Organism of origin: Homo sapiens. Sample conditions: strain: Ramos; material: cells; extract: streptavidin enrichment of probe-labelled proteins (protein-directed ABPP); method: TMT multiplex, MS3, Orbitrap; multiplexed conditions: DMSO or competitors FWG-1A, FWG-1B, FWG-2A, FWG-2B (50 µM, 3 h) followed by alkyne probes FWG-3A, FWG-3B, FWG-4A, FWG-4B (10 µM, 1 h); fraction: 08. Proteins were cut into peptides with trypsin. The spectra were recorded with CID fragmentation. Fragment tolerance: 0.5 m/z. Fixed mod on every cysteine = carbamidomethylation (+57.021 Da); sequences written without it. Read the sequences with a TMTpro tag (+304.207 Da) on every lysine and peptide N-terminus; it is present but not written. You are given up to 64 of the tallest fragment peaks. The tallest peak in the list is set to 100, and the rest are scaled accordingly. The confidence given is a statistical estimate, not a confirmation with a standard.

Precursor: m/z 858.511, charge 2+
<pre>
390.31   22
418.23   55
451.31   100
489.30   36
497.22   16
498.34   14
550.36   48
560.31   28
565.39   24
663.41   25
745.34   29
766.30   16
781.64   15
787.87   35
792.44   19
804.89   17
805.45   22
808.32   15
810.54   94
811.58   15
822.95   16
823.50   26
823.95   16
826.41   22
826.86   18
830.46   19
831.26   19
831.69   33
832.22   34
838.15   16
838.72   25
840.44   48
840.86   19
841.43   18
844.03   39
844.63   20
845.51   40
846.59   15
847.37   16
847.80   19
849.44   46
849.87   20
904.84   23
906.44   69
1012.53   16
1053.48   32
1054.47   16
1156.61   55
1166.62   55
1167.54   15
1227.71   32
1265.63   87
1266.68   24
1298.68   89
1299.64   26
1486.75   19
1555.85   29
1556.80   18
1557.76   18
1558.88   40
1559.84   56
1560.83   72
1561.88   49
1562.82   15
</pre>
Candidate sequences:
- IAAGSSDFLVK [secure, 99%]
Mods: only the fixed ones
Elemental formula: C66[13C]14H132N14[15N]4O22
Calculated monoisotopic mass: 1715.0115 Da
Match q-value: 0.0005
Residues the ladder does not order: G4-S5, S6-D7
Peak assignments: y1 (451.31), y4 (810.54), y10 (1298.68), b10 (1265.63), b7 (906.44), y8 (1156.61), b1 (418.23), b9 (1166.62), y2 (550.36), prec-H2O 2+ (849.44), b2 (489.30), b8 (1053.48), y9 (1227.71), b3 (560.31), y10 iso1 (1299.64), y3 (663.41), b10 iso1 (1266.68), a1 (390.31), y4-H2O (792.44), y6 (1012.53), b8 iso1 (1054.47), b9 iso1 (1167.54), y4 iso1 (811.58)